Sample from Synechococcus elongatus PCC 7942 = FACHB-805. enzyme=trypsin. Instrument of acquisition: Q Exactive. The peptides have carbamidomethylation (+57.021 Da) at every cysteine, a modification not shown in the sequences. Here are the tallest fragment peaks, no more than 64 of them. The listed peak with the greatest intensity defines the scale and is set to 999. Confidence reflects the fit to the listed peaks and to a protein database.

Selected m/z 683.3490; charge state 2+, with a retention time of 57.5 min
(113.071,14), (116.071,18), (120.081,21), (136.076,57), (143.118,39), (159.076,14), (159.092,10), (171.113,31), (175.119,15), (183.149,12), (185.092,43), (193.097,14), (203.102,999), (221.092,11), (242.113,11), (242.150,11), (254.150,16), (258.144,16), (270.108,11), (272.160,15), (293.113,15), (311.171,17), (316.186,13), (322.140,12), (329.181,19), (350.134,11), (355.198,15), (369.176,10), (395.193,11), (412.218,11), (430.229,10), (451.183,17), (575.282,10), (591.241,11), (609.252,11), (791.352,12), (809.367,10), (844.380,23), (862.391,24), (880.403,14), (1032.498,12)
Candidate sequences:
  GLTTGYESAVAIPS - almost certain
Elemental formula: C60H96N14O22 | Intensity explained: 88% | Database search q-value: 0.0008 | Source protein: Photosystem II extrinsic protein O (psbO, P11472) | Protein positions: 191-204 | Peptide ends: one end was not made by the enzyme
Labelled peaks:
136.08,immonium Y
143.12,a2
159.08,internal-TG
171.11,b2
185.09,y2-H2O
193.10,internal-GY-CO
203.10,y2
221.09,internal-GY
242.15,internal-AVA
254.15,b3-H2O
258.14,internal-SAV
272.16,b3
293.11,internal-YE
316.19,y3
322.14,internal-TGY
329.18,internal-SAVA
350.13,internal-GYE
355.20,b4-H2O
412.22,b5-H2O
430.23,b5
451.18,internal-TGYE
575.28,b6-H2O
791.35,b8-H2O
809.37,b8
862.39,b9-H2O
880.40,b9
1032.50,b11-H2O